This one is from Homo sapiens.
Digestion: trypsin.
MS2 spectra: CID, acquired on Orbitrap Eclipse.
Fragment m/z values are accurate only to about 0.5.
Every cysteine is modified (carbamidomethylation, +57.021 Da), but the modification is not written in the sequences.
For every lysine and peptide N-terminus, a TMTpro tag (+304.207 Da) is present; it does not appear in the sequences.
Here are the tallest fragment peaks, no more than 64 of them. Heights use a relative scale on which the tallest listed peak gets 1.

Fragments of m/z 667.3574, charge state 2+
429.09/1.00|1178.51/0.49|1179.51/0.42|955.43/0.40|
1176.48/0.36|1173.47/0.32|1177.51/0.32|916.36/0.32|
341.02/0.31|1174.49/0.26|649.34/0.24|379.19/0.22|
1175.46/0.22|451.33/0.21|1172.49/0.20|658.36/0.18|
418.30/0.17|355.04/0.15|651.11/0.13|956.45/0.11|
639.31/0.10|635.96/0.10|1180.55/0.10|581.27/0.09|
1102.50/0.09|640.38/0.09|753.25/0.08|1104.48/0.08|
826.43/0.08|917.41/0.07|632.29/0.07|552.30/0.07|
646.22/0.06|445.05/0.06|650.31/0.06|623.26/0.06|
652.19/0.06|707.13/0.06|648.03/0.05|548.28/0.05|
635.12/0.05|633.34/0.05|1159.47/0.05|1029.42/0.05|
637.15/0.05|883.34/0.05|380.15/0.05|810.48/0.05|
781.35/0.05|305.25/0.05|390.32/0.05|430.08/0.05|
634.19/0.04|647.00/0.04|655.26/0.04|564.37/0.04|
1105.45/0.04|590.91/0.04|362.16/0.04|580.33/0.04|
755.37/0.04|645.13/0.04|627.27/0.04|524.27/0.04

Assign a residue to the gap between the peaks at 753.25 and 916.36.
The gap amounts to 163.11; the matching residue is tyrosine (Y) at residue mass 163.06.

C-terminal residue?
Arginine, R.

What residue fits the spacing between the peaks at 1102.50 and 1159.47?
The gap amounts to 56.97; the matching residue is glycine (G) at residue mass 57.02.

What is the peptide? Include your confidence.
* LYSSAEFGR - 0.99

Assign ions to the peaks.
y3-NH3 362.16; y3 379.19; y3 M+1 380.15; a1 390.32; b1 418.30; b2 581.27; p-H2O++ 658.36; y7 753.25; b4 755.37; b5 826.43; y8 916.36; y8 M+1 917.41; b6 955.43; b6 M+1 956.45; b7 1102.50; b8 1159.47

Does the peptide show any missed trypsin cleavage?
There are none.

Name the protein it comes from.
VPS10 domain-containing receptor SorCS1 (SORCS1, Q8WY21), residues 296 to 304.

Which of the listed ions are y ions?
y3, y7 and y8.